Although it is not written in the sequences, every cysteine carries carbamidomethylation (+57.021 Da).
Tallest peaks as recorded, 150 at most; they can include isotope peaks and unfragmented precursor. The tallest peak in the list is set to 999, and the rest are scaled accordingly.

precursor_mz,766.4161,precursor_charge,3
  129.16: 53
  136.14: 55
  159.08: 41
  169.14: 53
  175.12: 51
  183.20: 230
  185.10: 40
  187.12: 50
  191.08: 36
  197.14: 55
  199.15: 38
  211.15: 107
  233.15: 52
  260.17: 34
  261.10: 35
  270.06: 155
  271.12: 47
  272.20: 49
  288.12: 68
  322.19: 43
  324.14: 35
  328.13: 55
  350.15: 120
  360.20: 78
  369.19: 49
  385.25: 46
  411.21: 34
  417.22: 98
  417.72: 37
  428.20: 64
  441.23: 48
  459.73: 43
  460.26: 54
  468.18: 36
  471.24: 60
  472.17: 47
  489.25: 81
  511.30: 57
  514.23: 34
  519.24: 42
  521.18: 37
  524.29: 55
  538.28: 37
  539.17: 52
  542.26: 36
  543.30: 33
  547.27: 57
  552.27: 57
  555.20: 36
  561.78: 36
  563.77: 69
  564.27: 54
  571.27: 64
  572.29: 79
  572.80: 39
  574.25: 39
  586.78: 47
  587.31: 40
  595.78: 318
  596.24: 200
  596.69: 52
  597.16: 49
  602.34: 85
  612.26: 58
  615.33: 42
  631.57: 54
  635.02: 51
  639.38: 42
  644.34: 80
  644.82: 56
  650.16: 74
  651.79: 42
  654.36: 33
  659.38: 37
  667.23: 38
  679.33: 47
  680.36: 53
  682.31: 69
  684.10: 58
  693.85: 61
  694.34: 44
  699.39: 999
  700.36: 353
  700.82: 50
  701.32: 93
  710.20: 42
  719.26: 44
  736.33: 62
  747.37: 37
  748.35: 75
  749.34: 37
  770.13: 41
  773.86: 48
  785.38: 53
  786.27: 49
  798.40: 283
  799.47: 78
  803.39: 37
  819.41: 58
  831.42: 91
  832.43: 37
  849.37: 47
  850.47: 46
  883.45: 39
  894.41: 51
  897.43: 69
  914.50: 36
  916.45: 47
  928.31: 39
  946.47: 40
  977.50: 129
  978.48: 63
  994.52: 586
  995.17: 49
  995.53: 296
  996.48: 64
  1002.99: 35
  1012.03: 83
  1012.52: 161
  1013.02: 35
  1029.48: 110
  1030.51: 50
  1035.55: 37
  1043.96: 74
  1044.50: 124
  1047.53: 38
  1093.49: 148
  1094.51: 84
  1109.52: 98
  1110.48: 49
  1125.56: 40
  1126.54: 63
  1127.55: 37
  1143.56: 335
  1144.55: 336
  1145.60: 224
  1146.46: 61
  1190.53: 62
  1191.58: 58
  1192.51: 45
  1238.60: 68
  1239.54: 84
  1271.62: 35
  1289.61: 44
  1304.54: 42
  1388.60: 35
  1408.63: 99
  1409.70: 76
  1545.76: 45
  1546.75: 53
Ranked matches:
  LPPILM(ox)AHGIEDPVVPIEQGR (confidence 99%)
Chemical formula: C103H169N27O30S | Matched intensity: 34% | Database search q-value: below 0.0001 | Protein's organism: Trichodesmium erythraeum
Labelled peaks: 175.12 y1, 183.20 a2, 211.15 b2, 350.15 y6^2, 360.20 y3, 471.24 y4-H2O, 489.25 y4, 602.34 y5, 682.31 y6-NH3, 699.39 y6, 700.36 y6+i, 798.40 y7, 799.47 y7+i, 897.43 y8, 946.47 b9, 977.50 y9-NH3, 978.48 y9-NH3+i, 994.52 y9, 1044.50 y19^2, 1109.52 y10, 1110.48 y10+i, 1238.60 y11, 1408.63 y13, 1409.70 y13+i, 1545.76 y14, 1546.75 y14+i

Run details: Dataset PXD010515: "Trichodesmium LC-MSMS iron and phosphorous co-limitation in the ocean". The sample under study is from Trichodesmium erythraeum IMS101. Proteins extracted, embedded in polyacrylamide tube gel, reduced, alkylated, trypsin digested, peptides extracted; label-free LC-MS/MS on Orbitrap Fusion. Sample details: strain: IMS101. Digested with trypsin. The instrument was Orbitrap Fusion. Expect fragment mass errors of up to 0.5 m/z.